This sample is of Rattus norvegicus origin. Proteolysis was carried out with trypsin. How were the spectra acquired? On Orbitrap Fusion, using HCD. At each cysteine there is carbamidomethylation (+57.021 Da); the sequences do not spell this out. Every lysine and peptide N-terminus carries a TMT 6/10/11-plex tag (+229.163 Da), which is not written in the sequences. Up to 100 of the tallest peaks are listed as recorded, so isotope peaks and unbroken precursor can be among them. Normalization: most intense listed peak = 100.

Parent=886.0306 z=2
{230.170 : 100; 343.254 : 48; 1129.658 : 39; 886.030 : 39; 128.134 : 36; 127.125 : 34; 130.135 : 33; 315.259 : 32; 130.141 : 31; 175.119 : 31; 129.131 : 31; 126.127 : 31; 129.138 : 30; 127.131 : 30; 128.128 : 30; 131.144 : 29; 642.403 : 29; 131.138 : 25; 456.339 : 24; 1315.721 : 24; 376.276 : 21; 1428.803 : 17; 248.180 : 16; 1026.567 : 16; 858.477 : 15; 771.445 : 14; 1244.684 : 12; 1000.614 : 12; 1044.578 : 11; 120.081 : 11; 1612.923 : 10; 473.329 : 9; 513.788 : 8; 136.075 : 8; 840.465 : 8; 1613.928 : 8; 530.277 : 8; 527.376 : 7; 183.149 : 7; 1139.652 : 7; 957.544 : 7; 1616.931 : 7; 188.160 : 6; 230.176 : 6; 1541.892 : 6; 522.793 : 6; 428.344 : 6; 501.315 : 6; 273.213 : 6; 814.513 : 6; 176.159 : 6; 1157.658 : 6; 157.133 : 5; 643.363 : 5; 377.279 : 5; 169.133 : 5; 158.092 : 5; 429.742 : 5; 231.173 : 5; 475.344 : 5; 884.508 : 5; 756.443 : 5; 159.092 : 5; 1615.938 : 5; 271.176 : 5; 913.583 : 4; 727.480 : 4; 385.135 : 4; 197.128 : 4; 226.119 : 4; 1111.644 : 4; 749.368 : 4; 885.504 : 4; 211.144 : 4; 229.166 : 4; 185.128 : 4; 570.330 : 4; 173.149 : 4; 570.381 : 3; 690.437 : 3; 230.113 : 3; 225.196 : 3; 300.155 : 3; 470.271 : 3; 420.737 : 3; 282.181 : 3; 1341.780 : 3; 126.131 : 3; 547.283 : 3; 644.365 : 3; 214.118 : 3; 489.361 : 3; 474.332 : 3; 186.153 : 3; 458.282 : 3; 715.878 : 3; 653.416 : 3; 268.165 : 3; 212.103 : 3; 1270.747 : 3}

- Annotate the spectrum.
  126.127 reporter, 126.131 reporter, 127.125 reporter, 127.131 reporter, 128.128 reporter, 128.134 reporter, 129.131 reporter, 129.138 reporter, 130.135 reporter, 130.141 reporter, 131.138 reporter, 131.144 reporter, 157.133 IA-CO internal, 158.092 y1-NH3, 175.119 y1, 185.128 IA internal, 214.118 AAA internal, 230.170 whole tag, 231.173 whole tag iso1, 271.176 y2-NH3, 300.155 IAD internal, 315.259 a1, 343.254 b1, 428.344 a2, 456.339 b2, 501.315 y5, 527.376 b3, 642.403 b4, 727.480 y7, 771.445 b5, 814.513 y8, 840.465 b6-H2O, 858.477 b6, 886.030 precursor^2, 913.583 y9, 957.544 b7, 1000.614 y10, 1026.567 b8-H2O, 1044.578 b8, 1111.644 y11-H2O, 1129.658 y11, 1139.652 b9-H2O, 1157.658 b9, 1244.684 y12, 1270.747 b10, 1315.721 y13, 1341.780 b11, 1428.803 y14

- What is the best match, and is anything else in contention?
  LIADESVSLLAAALR
Assignment confidence: 0.99

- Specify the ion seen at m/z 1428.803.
  The m/z 1428.803 peak is y14, meaning the last 14 residues (IADESVSLLAAALR), charge 1+.

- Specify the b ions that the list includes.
  b1, b2, b3, b4, b5, b6, b7, b8, b9, b10 and b11.

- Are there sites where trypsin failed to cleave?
  None.

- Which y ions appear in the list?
  y1, y5, y7, y8, y9, y10, y11, y12, y13 and y14.